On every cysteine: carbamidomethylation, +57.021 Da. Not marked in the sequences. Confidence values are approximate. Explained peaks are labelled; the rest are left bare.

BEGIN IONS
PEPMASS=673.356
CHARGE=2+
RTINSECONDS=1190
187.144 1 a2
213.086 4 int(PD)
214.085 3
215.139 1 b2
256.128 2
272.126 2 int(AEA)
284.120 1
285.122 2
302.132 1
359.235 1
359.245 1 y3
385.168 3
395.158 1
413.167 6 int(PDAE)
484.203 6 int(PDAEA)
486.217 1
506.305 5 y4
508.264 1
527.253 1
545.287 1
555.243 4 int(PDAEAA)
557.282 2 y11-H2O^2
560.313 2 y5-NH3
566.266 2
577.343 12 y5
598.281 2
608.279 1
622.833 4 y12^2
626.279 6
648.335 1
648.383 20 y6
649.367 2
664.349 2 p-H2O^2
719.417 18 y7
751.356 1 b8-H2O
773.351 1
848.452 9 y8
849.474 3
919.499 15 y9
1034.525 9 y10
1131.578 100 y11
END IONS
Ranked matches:
- TLPDAEAAAFLAR | very strong
Elemental formula: C60H96N16O19; Calculated monoisotopic mass: 1344.7038 Da; Share of listed intensity explained: 86%; Bond coverage: 10 of 12; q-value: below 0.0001; Order taken from the database: L11-R13

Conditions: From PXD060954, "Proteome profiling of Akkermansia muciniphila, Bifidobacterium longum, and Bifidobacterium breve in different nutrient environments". The sample material stems from Akkermansia muciniphila ATCC BAA-835. Experimental condition: strain: ATCC BAA-835; treatment: monoculture; medium: BHI base medium; material: cell pellet; time: 24 h. For digestion, trypsin was used. Instrument used: timsTOF Pro.